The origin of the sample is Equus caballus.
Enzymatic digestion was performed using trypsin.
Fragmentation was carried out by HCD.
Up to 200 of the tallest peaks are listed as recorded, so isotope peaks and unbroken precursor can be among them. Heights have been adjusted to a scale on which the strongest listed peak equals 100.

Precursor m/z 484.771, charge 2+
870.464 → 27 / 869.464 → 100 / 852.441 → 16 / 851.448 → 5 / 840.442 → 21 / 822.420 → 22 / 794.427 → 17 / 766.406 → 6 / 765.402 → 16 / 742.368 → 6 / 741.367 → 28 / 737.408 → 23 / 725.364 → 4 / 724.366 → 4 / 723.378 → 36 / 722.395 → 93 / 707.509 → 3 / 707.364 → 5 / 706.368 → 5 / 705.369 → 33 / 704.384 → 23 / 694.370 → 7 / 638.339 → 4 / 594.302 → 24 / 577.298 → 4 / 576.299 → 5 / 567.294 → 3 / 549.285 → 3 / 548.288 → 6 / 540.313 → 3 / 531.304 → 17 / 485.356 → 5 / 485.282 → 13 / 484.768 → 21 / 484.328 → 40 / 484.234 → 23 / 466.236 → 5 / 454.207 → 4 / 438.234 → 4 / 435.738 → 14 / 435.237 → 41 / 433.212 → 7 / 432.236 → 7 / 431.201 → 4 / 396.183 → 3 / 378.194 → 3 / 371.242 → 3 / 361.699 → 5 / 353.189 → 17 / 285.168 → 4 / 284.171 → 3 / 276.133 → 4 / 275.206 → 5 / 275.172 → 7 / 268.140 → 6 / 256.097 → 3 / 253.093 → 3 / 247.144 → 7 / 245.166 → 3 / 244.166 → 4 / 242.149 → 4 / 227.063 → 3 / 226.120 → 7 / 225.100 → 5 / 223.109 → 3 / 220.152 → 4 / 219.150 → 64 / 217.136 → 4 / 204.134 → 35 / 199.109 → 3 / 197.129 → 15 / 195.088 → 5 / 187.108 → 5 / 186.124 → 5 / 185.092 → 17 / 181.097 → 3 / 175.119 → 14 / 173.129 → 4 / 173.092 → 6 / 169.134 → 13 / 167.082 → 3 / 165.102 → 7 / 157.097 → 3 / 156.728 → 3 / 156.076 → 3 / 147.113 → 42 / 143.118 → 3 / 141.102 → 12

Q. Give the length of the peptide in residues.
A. 8 amino acid residues.

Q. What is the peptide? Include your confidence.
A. VFQRYAGK
Estimated confidence: 99%

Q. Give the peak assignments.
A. 147.11: y1, 204.13: y2, 275.17: y3, 438.23: y4, 722.40: y6, 361.70: y6++, 869.46: y7, 435.24: y7++, 247.14: b2, 531.30: b4, 694.37: b5, 765.40: b6, 822.42: b7, 186.12: y2-H2O, 187.11: y2-NH3, 705.37: y6-NH3, 353.19: y6-NH3++, 852.44: y7-NH3, 219.15: a2, 737.41: a6, 794.43: a7, 484.77: parent++, 276.13: internal-FQ, 285.17: internal-QR, 432.24: internal-FQR, 220.15: a2 iso1, 435.74: y7++ iso1, 706.37: y6-NH3 iso1, 766.41: b6 iso1, 870.46: y7 iso1

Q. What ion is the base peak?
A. mz=869.464; ion=y7; description=the last 7 residues (FQRYAGK), charge 1+

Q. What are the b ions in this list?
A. b2, b4, b5, b6 and b7.